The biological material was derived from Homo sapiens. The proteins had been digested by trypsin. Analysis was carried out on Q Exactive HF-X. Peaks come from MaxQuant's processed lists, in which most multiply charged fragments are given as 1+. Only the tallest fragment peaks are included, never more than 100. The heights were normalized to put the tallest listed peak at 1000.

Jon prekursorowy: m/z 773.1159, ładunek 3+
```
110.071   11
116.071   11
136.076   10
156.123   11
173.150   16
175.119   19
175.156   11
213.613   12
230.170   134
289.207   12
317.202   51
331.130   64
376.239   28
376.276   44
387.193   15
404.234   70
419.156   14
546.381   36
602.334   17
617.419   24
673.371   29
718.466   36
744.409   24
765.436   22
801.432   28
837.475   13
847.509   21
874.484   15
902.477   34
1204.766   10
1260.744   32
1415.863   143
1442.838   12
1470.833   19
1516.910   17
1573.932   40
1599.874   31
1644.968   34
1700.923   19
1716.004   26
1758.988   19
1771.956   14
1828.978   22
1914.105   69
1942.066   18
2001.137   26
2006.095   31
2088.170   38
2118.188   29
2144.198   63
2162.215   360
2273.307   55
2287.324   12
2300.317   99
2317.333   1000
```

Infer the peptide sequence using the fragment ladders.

Precursor m/z 773.1159 at 3+ works out to 2316.326 Da neutral mass.

The y-ion series, read from the C-terminus, with a start of 19.018 (water plus a proton):
y1 376.276: +357.258 = K(+229.16)
y3 546.381: +170.105 = possibly A + V, or G + L/I
y4 617.419: +71.038 = A
y5 718.466: +101.047 = T
y6 847.509: +129.043 = E
y7 1204.766: +357.257 = K(+229.16)
y9 1415.863: +211.097 = possibly N + P
y10 1516.910: +101.047 = T
y11 1573.932: +57.022 = G
y12 1644.968: +71.036 = A
y13 1716.004: +71.036 = A
y15 1914.105: +198.101 = possibly P + T
y16 2001.137: +87.032 = S
Taking the last y ion from MH+ leaves 316.20 = S with the terminal +229.16

b series, read from the N-terminus, beginning at a proton (1.007):
b1 317.202: +316.195 = S with the terminal +229.16
b2 404.234: +87.032 = S
b4 602.334: +198.100 = possibly P + T
b5 673.371: +71.037 = A
b6 744.409: +71.038 = A
b7 801.432: +57.023 = G
b8 902.477: +101.045 = T
b? 1470.833: +568.356 = an unresolved gap
b? 1599.874: +129.041 = E
b? 1700.923: +101.049 = T
b? 1771.956: +71.033 = A
b? 1828.978: +57.022 = G
b? 1942.066: +113.088 = L/I
Remainder from the last b ion to MH+ minus water: 357.26 = K(+229.16)

Together the steps give [TMT6plex]-SS<198.100>AAGT<211.097>K[TMT6plex]ETAGLK[TMT6plex], with each open stretch written as its mass. L is written for L/I.

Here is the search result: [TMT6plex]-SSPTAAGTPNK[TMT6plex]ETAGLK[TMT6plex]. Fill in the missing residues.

198.100 Da is PT, whose residues add up to 198.100.
211.097 Da is PN, whose residues add up to 211.096.
Calculated mass 2316.326 Da; observed 2316.326 Da.

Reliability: confident
Ions assigned: {"2317.333": "prec", "1415.863": "y9", "230.170": "intact tag", "404.234": "b2", "1914.105": "y15", "317.202": "b1", "376.276": "y1", "1573.932": "y11", "546.381": "y3", "718.466": "y5", "902.477": "b8", "1644.968": "y12", "1599.874": "b12", "673.371": "b5", "376.239": "a2", "801.432": "b7", "2001.137": "y16", "1716.004": "y13", "744.409": "b6", "617.419": "y4", "1828.978": "b15", "847.509": "y6", "1470.833": "b11", "1700.923": "b13", "1942.066": "b16", "1516.910": "y10", "602.334": "b4", "874.484": "a8", "1771.956": "b14", "1442.838": "a11", "289.207": "a1", "1204.766": "y7"}